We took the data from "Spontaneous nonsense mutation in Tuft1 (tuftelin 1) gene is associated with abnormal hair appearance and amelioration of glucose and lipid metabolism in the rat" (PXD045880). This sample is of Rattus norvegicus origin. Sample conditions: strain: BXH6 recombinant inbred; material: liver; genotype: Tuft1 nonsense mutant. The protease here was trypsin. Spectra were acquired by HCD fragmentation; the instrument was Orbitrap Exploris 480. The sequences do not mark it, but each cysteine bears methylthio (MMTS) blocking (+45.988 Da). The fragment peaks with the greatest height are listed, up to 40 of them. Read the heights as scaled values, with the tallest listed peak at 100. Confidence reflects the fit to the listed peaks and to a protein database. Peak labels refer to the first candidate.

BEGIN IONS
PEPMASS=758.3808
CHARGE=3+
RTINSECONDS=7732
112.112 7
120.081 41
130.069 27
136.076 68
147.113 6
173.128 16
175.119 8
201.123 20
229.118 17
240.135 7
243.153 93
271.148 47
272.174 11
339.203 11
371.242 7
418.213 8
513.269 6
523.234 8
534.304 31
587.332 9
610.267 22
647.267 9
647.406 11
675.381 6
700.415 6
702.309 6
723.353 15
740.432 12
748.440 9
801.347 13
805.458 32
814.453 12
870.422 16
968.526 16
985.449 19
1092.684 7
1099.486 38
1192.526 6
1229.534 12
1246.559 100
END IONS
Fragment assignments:
136.076  immonium Y
175.119  y(1)
201.123  a(2)
229.118  b(2)
272.174  y(2)
371.242  y(3)
534.304  y(4)
748.440  y(6)
805.458  y(7)
968.526  y(8)
1192.526  b(10)
Best match: DLYPLM[+15.9949]NVDDLYGTLYVPR [0.99]
PTMs: oxidation on M6
Mass error: +5.3 ppm
Matched intensity: 28%
Bonds covered: 9 of 18
Source protein: Sarcosine dehydrogenase, mitochondrial (Sardh, Q64380)
Position in protein: 190-208